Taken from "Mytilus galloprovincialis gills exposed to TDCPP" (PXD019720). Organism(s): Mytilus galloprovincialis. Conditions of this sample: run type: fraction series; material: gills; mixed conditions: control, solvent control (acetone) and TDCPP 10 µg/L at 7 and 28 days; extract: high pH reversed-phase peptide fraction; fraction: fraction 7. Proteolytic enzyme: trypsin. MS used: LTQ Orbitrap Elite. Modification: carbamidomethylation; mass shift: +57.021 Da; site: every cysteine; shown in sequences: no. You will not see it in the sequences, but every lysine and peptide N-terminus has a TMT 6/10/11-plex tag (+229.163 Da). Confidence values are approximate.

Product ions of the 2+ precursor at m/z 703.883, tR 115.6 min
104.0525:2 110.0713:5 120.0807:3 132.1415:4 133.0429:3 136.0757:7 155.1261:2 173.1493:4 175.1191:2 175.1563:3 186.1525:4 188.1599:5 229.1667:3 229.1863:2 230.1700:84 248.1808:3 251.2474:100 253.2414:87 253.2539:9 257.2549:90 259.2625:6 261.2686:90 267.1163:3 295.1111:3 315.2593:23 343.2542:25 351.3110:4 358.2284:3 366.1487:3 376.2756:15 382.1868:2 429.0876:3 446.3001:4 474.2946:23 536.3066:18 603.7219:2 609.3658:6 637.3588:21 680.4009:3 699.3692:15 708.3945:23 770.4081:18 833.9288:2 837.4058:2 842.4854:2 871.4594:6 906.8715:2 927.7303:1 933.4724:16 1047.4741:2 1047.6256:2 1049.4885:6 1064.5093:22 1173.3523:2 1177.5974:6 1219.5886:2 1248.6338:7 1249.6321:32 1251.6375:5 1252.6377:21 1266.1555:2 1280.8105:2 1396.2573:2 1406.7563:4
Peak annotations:
376.28,y1+
536.31,y2+
699.37,y3+
770.41,y4+
933.47,y5+
1064.51,y6+
343.25,b1+
474.29,b2+
637.36,b3+
708.39,b4+
871.46,b5+
1047.47,y6-NH3+
315.26,a1+
446.30,a2+
609.37,a3+
680.40,a4+
1406.76,precursor+
366.15,MYA internal
104.05,imm. M
133.04,imm. C(cam)
136.08,imm. Y
230.17,tag ion
Best hit: IMYAYCK
Chance of being right: 99%
Molecular formula: C59[13C]8H105N11[15N]2O15S2; Matched intensity: 39%; Bonds covered: 6 of 6; Protein match: Drebrin-like protein (MGAL_10B017490, A0A8B6H197); Protein positions: 62-68; Measured neutral mass: 1405.751 Da; Residues whose order the peaks leave open: none